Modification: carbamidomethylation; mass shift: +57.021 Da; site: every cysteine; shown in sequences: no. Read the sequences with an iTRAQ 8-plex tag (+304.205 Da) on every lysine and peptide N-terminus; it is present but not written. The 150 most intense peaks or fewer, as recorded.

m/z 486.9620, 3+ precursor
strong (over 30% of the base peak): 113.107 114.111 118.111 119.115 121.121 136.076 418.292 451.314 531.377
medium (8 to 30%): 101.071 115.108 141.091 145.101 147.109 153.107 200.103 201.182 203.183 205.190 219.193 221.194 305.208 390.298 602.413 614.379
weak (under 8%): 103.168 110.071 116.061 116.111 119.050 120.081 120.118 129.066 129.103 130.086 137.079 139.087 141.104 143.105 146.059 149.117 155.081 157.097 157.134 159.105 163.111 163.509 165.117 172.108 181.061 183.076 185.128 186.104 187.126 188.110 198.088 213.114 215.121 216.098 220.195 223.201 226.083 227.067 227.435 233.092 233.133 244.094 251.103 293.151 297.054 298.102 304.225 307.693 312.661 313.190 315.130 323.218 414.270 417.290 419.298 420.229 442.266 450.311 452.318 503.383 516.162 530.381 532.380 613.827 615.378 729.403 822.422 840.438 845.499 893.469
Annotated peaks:
* 101.071 = imm. Q
* 113.107 = tag reporter
* 114.111 = tag reporter
* 115.108 = tag reporter
* 116.111 = tag reporter
* 118.111 = tag reporter
* 119.115 = tag reporter
* 120.118 = tag reporter
* 121.121 = tag reporter
* 136.076 = imm. Y
* 137.079 = imm. Y 13C
* 157.134 = int(IA-CO)
* 172.108 = int(AQ-CO)
* 185.128 = int(IA)
* 200.103 = int(AQ)
* 305.208 = cleaved tag
* 307.693 = y2++
* 390.298 = a1
* 418.292 = b1
* 419.298 = b1 13C
* 420.229 = y4-H2O++
* 451.314 = y1
* 452.318 = y1 13C
* 503.383 = a2
* 531.377 = b2
* 532.380 = b2 13C
* 602.413 = b3
* 614.379 = y2
* 615.378 = y2 13C
* 729.403 = y3
* 840.438 = y4-NH3
* 845.499 = b5
Putative peptide: LIAQDYK
Confidence: 65%
Not ruled out: LLAQDYK (35%)
The sequence fits with Ile and with Leu.

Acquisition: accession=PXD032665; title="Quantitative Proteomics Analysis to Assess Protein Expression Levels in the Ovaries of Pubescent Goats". Sampled organism(s): Capra hircus. Conditions of this sample: strain: Anhui white goat; material: ovary; itraq mix: prepubertal and pubertal ovaries. The protease used was trypsin. The instrument used was Q Exactive HF.